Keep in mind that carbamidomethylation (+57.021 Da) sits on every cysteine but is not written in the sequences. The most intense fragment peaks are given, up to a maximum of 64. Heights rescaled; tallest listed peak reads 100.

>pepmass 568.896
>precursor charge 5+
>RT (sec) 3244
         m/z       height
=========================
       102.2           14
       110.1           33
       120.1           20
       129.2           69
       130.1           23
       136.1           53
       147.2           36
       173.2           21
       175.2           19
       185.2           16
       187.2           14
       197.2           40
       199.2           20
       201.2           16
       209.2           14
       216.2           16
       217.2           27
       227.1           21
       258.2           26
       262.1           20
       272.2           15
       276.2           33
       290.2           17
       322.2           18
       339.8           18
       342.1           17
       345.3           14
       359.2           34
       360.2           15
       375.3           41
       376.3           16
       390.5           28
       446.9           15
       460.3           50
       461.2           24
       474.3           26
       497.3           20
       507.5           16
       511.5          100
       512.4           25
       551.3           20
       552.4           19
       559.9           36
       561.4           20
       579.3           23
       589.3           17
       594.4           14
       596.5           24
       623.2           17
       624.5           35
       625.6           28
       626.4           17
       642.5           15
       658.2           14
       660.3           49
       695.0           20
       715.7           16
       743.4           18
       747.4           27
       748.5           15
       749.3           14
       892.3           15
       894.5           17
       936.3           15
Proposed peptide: QLAM(ox)HVAASKPEFVKPEDVSADVVEK
Estimated probability: 0.99
Mods: oxidation on M4; Molecular formula: C125H202N32O41S; Calculated mass: 2839.4426 Da; Intensity explained: 32%; Backbone bonds with an ion: 10 of 25; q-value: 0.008; Observed mass: 2839.444 Da; Order not fixed by the main ion series: Q1-M4, H5-K10, P11-K15, P16-V19
Peak labels: 110.1 = imm. H | 120.1 = imm. F | 129.2 = y1-H2O | 147.2 = y1 | 258.2 = y2-H2O | 276.2 = y2 | 375.3 = y3 | 460.3 = b4 | 474.3 = y4 | 579.3 = b5-H2O | 589.3 = y5 | 594.4 = y11++ | 660.3 = y6 | 747.4 = y7 | 748.5 = y7 iso1 | 894.5 = y16++

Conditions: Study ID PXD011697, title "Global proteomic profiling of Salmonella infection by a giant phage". The sample was sourced from Salmonella phage SPN3US. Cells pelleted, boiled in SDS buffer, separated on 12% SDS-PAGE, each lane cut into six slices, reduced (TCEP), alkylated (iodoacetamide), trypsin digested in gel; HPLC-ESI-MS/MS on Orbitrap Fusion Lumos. Sample details: material: cells; medium: M9CA medium with glucose. The digest was prepared with trypsin. Instrument = Orbitrap Fusion Lumos. Low-resolution MS/MS; allow 0.5 m/z on fragment masses.